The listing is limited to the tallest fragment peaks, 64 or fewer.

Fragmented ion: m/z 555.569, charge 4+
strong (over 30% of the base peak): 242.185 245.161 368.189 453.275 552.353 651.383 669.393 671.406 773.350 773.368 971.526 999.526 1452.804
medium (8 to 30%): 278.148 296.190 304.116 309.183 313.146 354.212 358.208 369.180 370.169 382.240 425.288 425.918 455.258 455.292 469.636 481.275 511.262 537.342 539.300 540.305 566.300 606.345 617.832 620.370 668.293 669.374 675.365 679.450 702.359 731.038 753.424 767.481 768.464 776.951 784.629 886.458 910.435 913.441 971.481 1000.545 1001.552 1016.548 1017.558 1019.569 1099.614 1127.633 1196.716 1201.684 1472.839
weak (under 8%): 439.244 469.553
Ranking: {"IRDWSDLIKPGVAVITPNPK": "probable"}
Modified residues: none | Calculated monoisotopic mass: 2218.2474 Da | Matched intensity: 28% | Backbone bonds with an ion: 8 of 19 | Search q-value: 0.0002 | Protein match: ABC-type sulfate transport system, periplasmic component (CCNA_00288, A0A0H3C475) | Residues the ladder does not order: I1-D6, P10-A13, I15-T16, N18-K20
Assignments: y3 (358.208) | b3-NH3 (368.189) | y4 (455.258) | internal-PGVAVI (537.342) | y6-H2O (651.383) | y6 (669.393) | y7 (768.464) | b6 (773.350) | b7 (886.458) | a8 (971.526) | b8 (999.526) | b9 (1127.633)

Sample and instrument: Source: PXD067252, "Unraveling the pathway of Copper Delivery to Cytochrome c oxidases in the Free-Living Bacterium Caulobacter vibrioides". The sample was sourced from Caulobacter vibrioides NA1000. Conditions of this sample: strain: NA1000; material: whole cells. Digested with trypsin. Spectra from timsTOF Pro.